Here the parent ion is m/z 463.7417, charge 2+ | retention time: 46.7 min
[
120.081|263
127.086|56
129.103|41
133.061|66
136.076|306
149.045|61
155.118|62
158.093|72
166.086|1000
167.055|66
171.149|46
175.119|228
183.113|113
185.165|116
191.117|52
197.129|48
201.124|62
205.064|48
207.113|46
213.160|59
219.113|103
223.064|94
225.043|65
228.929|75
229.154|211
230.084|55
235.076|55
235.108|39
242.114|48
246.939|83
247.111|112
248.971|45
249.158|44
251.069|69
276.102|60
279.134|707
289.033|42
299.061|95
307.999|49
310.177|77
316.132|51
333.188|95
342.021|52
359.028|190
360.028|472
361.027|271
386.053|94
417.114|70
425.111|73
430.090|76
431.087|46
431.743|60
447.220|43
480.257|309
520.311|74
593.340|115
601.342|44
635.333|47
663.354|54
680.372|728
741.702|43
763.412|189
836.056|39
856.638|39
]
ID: VM(ox)SLFGTR
Assignment confidence: near certain, 99%
Mods: oxidation on M2
Elemental formula: C40H67N11O12S
Theoretical neutral mass: 925.4691 Da
Matched intensity: 30%
Cleavages seen: 5 of 7
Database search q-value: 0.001
Protein's organism: Salpingoeca rosetta
Matched peaks:
| m/z | ion |
|---|---|
| 175.119 | y1+ |
| 333.188 | y3+ |
| 480.257 | y4+ |
| 593.340 | y5+ |
| 680.372 | y6+ |
| 247.111 | b2+ |
| 158.093 | y1-NH3+ |
| 763.412 | y7-CH4SO+ |
| 183.113 | b2-CH4SO+ |
| 316.132 | b3-H2O+ |
| 219.113 | a2+ |
| 431.743 | precursor-CH4SO++ |
| 120.081 | imm. F |

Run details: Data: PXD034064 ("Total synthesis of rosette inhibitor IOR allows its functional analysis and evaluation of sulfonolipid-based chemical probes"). Protein digestion was performed with trypsin.